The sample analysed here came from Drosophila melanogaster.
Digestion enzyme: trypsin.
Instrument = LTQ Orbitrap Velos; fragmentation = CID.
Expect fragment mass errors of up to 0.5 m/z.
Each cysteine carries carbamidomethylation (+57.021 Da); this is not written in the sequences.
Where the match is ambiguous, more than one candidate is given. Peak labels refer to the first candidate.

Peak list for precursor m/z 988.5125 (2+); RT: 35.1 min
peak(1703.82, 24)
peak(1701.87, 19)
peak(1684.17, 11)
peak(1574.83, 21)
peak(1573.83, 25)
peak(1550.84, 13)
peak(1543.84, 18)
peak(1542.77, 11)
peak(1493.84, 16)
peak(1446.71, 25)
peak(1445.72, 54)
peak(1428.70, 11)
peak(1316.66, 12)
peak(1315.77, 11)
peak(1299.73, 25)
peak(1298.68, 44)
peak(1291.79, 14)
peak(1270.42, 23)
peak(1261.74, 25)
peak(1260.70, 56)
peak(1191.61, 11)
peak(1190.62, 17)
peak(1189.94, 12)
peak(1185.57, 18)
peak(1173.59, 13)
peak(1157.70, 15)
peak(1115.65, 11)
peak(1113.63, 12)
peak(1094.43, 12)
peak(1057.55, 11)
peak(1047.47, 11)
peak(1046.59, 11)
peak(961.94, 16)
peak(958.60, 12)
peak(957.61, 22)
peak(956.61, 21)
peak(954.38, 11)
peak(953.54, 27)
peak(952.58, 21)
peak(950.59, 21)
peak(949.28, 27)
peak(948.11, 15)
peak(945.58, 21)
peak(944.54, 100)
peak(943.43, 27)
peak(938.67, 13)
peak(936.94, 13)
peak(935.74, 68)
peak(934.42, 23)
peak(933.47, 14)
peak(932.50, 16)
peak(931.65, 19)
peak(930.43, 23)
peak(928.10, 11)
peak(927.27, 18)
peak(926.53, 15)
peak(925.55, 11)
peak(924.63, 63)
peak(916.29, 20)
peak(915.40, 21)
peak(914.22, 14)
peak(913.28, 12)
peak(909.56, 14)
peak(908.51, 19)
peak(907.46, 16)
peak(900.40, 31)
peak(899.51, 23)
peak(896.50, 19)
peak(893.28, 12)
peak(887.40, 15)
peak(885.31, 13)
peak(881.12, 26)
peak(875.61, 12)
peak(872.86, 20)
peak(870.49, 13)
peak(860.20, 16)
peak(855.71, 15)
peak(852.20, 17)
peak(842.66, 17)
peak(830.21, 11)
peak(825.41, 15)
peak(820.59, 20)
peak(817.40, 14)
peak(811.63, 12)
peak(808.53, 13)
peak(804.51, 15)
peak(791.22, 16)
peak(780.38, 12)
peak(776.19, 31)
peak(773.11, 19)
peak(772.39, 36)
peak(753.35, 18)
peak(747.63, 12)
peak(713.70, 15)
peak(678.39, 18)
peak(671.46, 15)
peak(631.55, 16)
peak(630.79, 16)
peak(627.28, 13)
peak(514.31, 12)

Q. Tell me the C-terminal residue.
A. Lysine, symbol K.

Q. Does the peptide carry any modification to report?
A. No reportable modification.

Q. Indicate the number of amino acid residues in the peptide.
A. Its length is 16 residues.

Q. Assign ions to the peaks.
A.
- 678.39: y5
- 1260.70: y10
- 817.40: y13²⁺ +EED
- 943.43: b8
- 1057.55: b9 +N
- 1185.57: b10 +Q
- 1298.68: b11 +L
- 1445.72: b12 +F
- 1573.83: b13 +Q
- 1701.87: b14 +Q
- 514.31: y4-NH3
- 1428.70: b12-NH3
- 1261.74: y10+i
- 1299.73: b11+i
- 1446.71: b12+i
- 1574.83: b13+i

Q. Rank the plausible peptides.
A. LTQEEDARNQLFQQKK 99%

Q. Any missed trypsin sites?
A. Missed sites: 2, after R8 and K15.

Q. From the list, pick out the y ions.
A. y5, y10 and y13.